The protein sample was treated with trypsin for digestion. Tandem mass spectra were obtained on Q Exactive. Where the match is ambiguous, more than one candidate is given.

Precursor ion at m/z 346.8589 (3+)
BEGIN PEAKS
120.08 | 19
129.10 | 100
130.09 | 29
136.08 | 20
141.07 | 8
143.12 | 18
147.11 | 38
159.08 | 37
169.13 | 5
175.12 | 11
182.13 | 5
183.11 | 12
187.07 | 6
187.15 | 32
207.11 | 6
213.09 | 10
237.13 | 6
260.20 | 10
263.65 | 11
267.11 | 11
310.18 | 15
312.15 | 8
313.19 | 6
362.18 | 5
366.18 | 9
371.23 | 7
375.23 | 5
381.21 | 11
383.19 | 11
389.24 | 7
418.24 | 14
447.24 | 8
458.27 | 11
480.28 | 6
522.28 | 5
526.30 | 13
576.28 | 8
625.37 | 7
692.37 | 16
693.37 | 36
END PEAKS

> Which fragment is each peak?
y1 +K 147.11
y2 +L 260.20
y3 +E 389.24
y4 +H 526.30
y4++ 263.65
y5 +V 625.37
y5++ 313.19
b2 +DA 187.07
y1-H2O 129.10
y1-NH3 130.09
y3-H2O 371.23
y7-NH3++ 418.24
a2 159.08
VHE internal 366.18

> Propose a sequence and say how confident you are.
DAQVVHELK
Estimated confidence: confident

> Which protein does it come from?
Plastidial pyruvate kinase 2 (PKP2, Q9FLW9), residues 302 to 310; number of other genes with the same peptide: 1.

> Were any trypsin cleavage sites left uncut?
None present.

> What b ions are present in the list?
b2.

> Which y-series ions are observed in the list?
y1, y2, y3, y4 and y5.